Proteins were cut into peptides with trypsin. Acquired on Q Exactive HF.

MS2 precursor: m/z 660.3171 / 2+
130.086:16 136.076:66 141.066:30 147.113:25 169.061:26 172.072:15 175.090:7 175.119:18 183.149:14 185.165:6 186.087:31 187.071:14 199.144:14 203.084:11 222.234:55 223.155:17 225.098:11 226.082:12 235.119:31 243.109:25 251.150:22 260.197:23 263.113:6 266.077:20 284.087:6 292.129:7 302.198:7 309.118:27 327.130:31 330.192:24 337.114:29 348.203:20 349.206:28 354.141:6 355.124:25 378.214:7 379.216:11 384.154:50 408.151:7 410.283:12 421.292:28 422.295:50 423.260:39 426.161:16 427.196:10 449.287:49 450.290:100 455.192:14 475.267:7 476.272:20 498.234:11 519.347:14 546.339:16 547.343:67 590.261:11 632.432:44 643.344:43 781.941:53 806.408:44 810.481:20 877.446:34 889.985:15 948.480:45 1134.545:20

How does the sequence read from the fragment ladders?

Precursor m/z = 660.3171, charge = 2+, neutral mass = 1318.620 Da.

y ladder, starting at 19.018 for water plus a proton, read from the C-terminus:
y1 147.113: +128.095 = K
y2 260.197: +113.084 = L/I
y3 423.260: +163.063 = Y
y5 643.344: +220.084 = maybe G + Y; order not shown
y6 806.408: +163.064 = Y
y7 877.446: +71.038 = A
y8 948.480: +71.034 = A
y? 1134.545: +186.065 = maybe W, or A + D, or E + G; order not shown
From the last y ion to the intact peptide (MH+): 185.08 = maybe A + N, or G + Q; order not shown

b ions in order from the N-terminus, measured from a proton (1.007):
b2 186.087: +185.080 = maybe A + N, or G + Q; order not shown
b3 243.109: +57.022 = G

The complement of y 948.480 lies 129.05 from b 243.109: E

Reading, N- to C-terminus: [185.080]GEAAY[220.084]YLK (unresolved stretches are given as masses). Mass does not tell L from I, so L stands for either.

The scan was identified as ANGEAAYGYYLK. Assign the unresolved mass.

AN accounts for the 185.080 gap (calc. 185.080).
GY accounts for the 220.084 gap (calc. 220.085).
Total: 1318.619 Da calculated, 1318.620 Da from the precursor.

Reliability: very strong
Explained peaks: y1-NH3 130.09, imm(Y) 136.08, y1 147.11, b2-NH3 169.06, b2 186.09, b3-H2O 225.10, b3-NH3 226.08, b3 243.11, y2 260.20, internal-AYG 292.13, b4-H2O 354.14, b4-NH3 355.12, internal-YGY 384.15, y3 423.26, b5-NH3 426.16, internal-AYGY 455.19, y5 643.34, y6 806.41, y7 877.45, y8 948.48, y10 1134.55